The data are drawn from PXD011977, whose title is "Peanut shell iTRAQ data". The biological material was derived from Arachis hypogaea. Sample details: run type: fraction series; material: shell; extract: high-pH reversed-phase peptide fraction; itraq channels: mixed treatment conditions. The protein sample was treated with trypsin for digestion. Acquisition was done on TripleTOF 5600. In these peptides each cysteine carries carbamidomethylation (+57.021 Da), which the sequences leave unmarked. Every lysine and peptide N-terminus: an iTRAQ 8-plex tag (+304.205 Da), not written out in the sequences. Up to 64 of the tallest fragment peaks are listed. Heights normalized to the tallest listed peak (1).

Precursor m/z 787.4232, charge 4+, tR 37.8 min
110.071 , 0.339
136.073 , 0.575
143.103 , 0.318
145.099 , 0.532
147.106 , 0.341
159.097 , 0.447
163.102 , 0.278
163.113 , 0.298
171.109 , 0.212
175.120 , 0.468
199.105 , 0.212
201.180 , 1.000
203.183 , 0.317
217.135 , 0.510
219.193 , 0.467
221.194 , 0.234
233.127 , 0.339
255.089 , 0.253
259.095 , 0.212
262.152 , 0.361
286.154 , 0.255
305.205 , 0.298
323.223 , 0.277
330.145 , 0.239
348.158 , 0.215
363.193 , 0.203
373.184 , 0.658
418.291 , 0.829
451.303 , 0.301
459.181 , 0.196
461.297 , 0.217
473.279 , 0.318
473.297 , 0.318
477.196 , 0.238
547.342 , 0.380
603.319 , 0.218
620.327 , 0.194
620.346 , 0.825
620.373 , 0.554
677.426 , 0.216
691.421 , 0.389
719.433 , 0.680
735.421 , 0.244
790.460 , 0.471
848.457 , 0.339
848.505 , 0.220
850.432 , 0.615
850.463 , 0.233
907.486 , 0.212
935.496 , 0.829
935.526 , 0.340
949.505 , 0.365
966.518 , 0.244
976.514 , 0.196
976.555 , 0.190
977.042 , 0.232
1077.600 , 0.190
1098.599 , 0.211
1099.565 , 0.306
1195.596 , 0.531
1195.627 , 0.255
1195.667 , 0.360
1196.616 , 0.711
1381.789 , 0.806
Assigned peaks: 136.073 [imm(Y)], 175.120 [y(1)], 286.154 [y(2)-NH3], 373.184 [int. PFQ], 418.291 [b(1)], 473.279 [y(4)], 477.196 [int. PYSE], 547.342 [b(2)], 603.319 [y(5)-NH3], 620.346 [y(5)], 691.421 [b(7)++], 719.433 [y(6)], 735.421 [b(4)], 790.460 [b(9)++], 848.457 [y(7)], 850.432 [b(5)], 935.496 [y(8)], 949.505 [b(6)], 976.555 [b(12)++], 1195.596 [y(10)], 1381.789 [b(7)]
Ranking: {"IETSDVKPTPFQPYSEVFGIQR": "99%"}
Mods: only the fixed ones | Molecular formula: C130[13C]14H224N34[15N]2O42 | Theoretical neutral mass: 3145.6909 Da | Error: -8.6 ppm | Intensity explained: 43% | Bonds covered: 14 of 21 | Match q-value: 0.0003 | Order taken from the database: T3-S4, P8-T9, P10-Q12, P13-Y14, G19-Q21